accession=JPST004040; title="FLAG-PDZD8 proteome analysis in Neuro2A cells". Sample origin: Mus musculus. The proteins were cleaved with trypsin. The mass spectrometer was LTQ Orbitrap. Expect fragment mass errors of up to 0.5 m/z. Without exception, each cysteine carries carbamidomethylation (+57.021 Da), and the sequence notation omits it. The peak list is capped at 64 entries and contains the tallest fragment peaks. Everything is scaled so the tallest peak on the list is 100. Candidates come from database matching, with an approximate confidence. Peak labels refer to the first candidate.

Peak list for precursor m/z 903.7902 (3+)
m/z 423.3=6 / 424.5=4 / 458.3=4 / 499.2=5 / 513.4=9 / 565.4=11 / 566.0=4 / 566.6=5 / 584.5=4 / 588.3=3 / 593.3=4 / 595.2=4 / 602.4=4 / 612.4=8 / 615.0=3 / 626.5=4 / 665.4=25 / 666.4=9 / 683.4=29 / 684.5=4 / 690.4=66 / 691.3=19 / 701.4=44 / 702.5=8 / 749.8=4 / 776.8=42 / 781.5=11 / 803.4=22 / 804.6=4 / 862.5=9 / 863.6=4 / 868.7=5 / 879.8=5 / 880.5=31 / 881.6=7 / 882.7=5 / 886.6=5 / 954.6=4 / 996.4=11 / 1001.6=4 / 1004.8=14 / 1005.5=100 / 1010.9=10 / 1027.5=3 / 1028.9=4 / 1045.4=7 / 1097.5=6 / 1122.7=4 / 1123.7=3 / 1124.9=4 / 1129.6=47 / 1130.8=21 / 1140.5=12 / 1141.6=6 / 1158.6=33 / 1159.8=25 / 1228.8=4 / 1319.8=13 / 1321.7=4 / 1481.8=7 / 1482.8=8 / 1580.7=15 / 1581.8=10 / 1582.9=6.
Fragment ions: 499.2 -> b6-18, 565.4 -> y10^2, 588.3 -> b7, 593.3 -> y5, 615.0 -> y11^2, 683.4 -> b8-18, 684.5 -> b8-18 M+1, 690.4 -> y6, 691.3 -> y6 M+1, 701.4 -> b8, 702.5 -> b8 M+1, 776.8 -> y14^2, 781.5 -> b9-17, 803.4 -> y7, 804.6 -> y7 M+1, 1001.6 -> b20-18^2, 1005.5 -> y18^2, 1010.9 -> b20^2, 1027.5 -> b11-18, 1045.4 -> b11, 1129.6 -> y10, 1130.8 -> y10 M+1, 1140.5 -> b12-18, 1141.6 -> b12-18 M+1, 1158.6 -> b12, 1159.8 -> b12 M+1, 1481.8 -> b15, 1580.7 -> b16, 1581.8 -> b16 M+1
Candidates:
#1 VASTSAALPSCLPPEVPTQLPGQNM[Oxidation]K (prob. 0.90)
Molecular formula: C116H193N31O39S2
Calculated mass: 2708.3513 Da
Explained intensity: 70%
Backbone bonds with an ion: 9 of 25
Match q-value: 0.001
Protein: 6-phosphofructo-2-kinase/fructose-2, 6-biphosphatase 3 splice variant 4 (Pfkfb3, Q3U3S6)
Order taken from the database: V1-A7, P9-C11, P13-E15, P17-Q19, G22-K26